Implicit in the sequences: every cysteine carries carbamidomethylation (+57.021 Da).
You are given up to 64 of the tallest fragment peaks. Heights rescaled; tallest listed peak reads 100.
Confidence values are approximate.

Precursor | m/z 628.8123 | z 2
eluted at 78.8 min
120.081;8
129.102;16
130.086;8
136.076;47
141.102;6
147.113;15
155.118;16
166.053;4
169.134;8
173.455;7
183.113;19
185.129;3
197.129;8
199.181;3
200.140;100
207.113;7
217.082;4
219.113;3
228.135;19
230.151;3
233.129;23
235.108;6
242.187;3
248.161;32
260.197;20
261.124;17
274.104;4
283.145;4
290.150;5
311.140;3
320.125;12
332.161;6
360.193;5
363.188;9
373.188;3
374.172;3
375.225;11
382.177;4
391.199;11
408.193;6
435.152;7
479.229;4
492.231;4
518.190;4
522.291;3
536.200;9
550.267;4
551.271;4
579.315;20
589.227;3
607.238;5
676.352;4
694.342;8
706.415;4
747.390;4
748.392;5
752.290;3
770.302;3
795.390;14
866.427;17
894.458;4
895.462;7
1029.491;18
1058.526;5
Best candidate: NLYATDGFDLK
Estimated confidence: 99%
PTMs: none; Monoisotopic mass: 1255.6085 Da; Precursor error: +1.3 ppm; Backbone bonds with an ion: 9 of 10; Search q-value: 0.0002; Source protein: Organic solvent tolerance-like N-terminal domain-containing protein (HMPREF0397_0632, D5RBP7); Protein positions: 236-246; Species: Fusobacterium nucleatum; Measured neutral mass: 1255.610 Da
Fragment annotation:
120.081;8 [imm F]
129.102;16 [y1-H2O]
130.086;8 [y1-NH3]
136.076;47 [imm Y]
141.102;6 [none]
147.113;15 [y1]
155.118;16 [none]
166.053;4 [none]
169.134;8 [none]
173.455;7 [none]
183.113;19 [none]
185.129;3 [none]
197.129;8 [none]
199.181;3 [none]
200.140;100 [a2]
207.113;7 [int. YA-CO]
217.082;4 [int. TD]
219.113;3 [none]
228.135;19 [b2]
230.151;3 [none]
233.129;23 [none]
235.108;6 [int. YA]
242.187;3 [y2-H2O]
248.161;32 [none]
260.197;20 [y2]
261.124;17 [none]
274.104;4 [int. TDG]
283.145;4 [none]
290.150;5 [none]
311.140;3 [none]
320.125;12 [int. DGF]
332.161;6 [none]
360.193;5 [none]
363.188;9 [none]
373.188;3 [b3-H2O]
374.172;3 [b3-NH3]
375.225;11 [y3]
382.177;4 [none]
391.199;11 [b3]
408.193;6 [none]
435.152;7 [int. DGFD]
479.229;4 [none]
492.231;4 [none]
518.190;4 [none]
522.291;3 [y4]
536.200;9 [none]
550.267;4 [none]
551.271;4 [none]
579.315;20 [y5]
589.227;3 [none]
607.238;5 [none]
676.352;4 [none]
694.342;8 [y6]
706.415;4 [none]
747.390;4 [none]
748.392;5 [none]
752.290;3 [none]
770.302;3 [none]
795.390;14 [y7]
866.427;17 [y8]
894.458;4 [none]
895.462;7 [none]
1029.491;18 [y9]
1058.526;5 [none]

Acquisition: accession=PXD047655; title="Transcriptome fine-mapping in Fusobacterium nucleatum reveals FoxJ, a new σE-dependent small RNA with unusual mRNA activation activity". Sampled organism(s): Fusobacterium nucleatum subsp. nucleatum ATCC 23726. Sample conditions: strain: ATCC 23726; material: cells; genome: NZ_CP028109.1. The peptides result from digestion with trypsin. Instrument = Orbitrap Fusion; fragmentation = HCD.